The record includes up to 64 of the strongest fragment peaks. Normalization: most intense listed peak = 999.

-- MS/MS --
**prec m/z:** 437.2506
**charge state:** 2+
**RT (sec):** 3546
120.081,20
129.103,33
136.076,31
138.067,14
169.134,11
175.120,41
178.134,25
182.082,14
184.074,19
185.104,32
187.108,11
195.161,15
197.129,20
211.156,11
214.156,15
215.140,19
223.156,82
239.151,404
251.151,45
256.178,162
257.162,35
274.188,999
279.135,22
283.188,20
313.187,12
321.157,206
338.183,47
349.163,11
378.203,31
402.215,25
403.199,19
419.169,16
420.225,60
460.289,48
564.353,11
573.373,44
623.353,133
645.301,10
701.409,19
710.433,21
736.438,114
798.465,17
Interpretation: HLSVVRY
ID confidence: 70%
Other contenders: -
Neutral mass: 872.487 Da
Identified fragments: y2-NH3 at 321.157; y5 at 623.353; y6 at 736.438; a2 at 223.156; y3-NH3 at 420.225; b3 at 338.183; b2 at 251.151; Y immonium at 136.076; y1 at 182.082

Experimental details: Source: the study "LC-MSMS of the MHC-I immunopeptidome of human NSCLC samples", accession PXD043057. The sample material stems from Homo sapiens. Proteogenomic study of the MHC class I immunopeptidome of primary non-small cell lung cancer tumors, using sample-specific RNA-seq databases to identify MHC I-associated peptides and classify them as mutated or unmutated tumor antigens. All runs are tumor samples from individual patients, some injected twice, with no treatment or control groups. Experimental condition: material: lung tumor tissue; clinical group: non-small cell lung carcinoma; extract: MHC class I immunoprecipitation (W6/32), eluted peptides. Measurement was carried out with no protease digestion. The spectra were recorded on orbitrap.